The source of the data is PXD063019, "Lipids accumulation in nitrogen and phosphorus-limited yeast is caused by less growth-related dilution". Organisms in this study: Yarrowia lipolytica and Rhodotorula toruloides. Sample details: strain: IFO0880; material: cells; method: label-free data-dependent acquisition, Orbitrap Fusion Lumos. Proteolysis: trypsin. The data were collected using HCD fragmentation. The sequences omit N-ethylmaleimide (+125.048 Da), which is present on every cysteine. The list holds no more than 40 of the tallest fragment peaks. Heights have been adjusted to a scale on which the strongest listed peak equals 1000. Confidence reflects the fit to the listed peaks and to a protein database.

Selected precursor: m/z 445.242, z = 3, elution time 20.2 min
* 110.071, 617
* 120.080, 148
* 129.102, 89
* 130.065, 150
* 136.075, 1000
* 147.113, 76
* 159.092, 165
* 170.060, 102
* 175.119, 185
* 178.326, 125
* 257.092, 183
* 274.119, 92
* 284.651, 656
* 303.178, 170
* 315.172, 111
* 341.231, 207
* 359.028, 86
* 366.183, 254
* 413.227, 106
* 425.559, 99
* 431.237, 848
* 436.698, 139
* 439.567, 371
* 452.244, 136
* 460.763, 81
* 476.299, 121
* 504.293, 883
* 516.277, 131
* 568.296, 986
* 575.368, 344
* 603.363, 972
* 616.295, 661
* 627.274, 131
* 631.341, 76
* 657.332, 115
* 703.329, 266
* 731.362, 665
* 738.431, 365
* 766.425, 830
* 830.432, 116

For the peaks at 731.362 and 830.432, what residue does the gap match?
For a gap of 99.070, the match is valine (V), with residue mass 99.068.

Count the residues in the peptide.
Its length is 10 residues.

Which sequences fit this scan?
RALYVYHQQR
Assignment confidence: secure, 99%

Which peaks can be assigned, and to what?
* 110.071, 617 [immonium H]
* 120.080, 148 [unknown]
* 129.102, 89 [unknown]
* 130.065, 150 [unknown]
* 136.075, 1000 [immonium Y]
* 147.113, 76 [unknown]
* 159.092, 165 [unknown]
* 170.060, 102 [unknown]
* 175.119, 185 [y1+]
* 178.326, 125 [unknown]
* 257.092, 183 [unknown]
* 274.119, 92 [unknown]
* 284.651, 656 [y4++]
* 303.178, 170 [y2+]
* 315.172, 111 [unknown]
* 341.231, 207 [b3+]
* 359.028, 86 [unknown]
* 366.183, 254 [y5++]
* 413.227, 106 [y3-H2O+]
* 425.559, 99 [unknown]
* 431.237, 848 [y3+]
* 436.698, 139 [unknown]
* 439.567, 371 [precursor-NH3+++]
* 452.244, 136 [b7++]
* 460.763, 81 [unknown]
* 476.299, 121 [a4+]
* 504.293, 883 [b4+]
* 516.277, 131 [b8++]
* 568.296, 986 [y4+]
* 575.368, 344 [a5+]
* 603.363, 972 [b5+]
* 616.295, 661 [unknown]
* 627.274, 131 [unknown]
* 631.341, 76 [unknown]
* 657.332, 115 [unknown]
* 703.329, 266 [unknown]
* 731.362, 665 [y5+]
* 738.431, 365 [a6+]
* 766.425, 830 [b6+]
* 830.432, 116 [y6+]

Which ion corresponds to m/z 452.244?
The ion b7++ accounts for m/z 452.244: the first 7 residues (RALYVYH), charge 2+.